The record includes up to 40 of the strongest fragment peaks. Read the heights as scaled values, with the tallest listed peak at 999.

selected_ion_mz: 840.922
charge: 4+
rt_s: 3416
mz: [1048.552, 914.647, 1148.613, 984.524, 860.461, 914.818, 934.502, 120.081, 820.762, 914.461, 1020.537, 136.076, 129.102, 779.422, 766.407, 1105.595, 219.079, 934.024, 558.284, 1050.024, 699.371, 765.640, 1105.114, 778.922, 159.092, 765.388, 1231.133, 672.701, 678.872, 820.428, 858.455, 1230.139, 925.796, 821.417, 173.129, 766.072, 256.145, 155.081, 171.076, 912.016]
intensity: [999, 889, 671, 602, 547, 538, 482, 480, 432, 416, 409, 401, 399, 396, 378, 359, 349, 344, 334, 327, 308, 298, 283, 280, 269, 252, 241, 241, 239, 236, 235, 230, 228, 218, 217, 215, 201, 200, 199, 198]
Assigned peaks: 558.284 -> y10(2+) | 678.872 -> y12(2+) | 778.922 -> y14(2+) | 860.461 -> y15(2+) | 984.524 -> y17(2+) | 1048.552 -> y19(2+) | 699.371 -> y19(3+) | 1148.613 -> y21(2+) | 766.072 -> y21(3+) | 1230.139 -> y22(2+) | 820.428 -> y22(3+) | 219.079 -> a2 | 155.081 -> int(GP) | 120.081 -> imm F | 136.076 -> imm Y | 159.092 -> imm W | 766.407 -> y21(3+) 13C | 779.422 -> y14(2+) 13C | 820.762 -> y22(3+) 13C
Interpretation: DMGPWSDLYSLGATFYSLLKGFAPPRGEER 90%
PTMs: none
Chemical formula: C154H226N38O45S
Cleavages seen: 8 of 29
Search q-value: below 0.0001
Species: Akkermansia muciniphila
Order taken from the database: D1-L8, S10-L11, G12-A13, T14-F15, S17-L18, L19-K20, G21-R30

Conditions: Source species: Akkermansia muciniphila ATCC BAA-835. The sample: strain: MucT (ATCC BAA-835); material: cells; medium: basal medium; treatment: vehicle control; time: 21 h. Protease used: trypsin. Which instrument and fragmentation? Orbitrap Exploris 480 and HCD.